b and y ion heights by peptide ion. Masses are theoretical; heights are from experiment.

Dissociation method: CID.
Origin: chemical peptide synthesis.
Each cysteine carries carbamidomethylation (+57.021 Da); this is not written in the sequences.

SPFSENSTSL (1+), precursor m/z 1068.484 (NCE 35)
320.182	1	y3+
332.160	15	b3+
407.214	1	y4+
419.193	12	b4+
521.257	5	y5+
548.235	50	b5+
650.299	13	y6+
662.278	100	b6+
737.331	31	y7+
749.310	64	b7+
850.358	54	b8+
884.400	74	y8+
937.390	71	b9+
981.452	11	y9+

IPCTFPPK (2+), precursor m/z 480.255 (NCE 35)
147.113	1	y1+
211.144	2	b2+
244.166	2	y2+
295.171	1	y5++
341.218	7	y3+
371.175	2	b3+
375.186	4	y6++
423.713	100	y7++
472.222	8	b4+
488.287	1	y4+
589.334	3	y5+
619.291	5	b5+
716.344	2	b6+
749.365	12	y6+
813.396	1	b7+
846.418	11	y7+

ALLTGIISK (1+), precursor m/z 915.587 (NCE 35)
298.213	5	b3+
347.229	21	y3+
399.260	5	b4+
456.282	46	b5+
460.313	9	y4+
517.334	26	y5+
569.366	100	b6+
618.382	49	y6+
682.450	32	b7+
731.466	33	y7+
769.482	12	b8+
844.550	2	y8+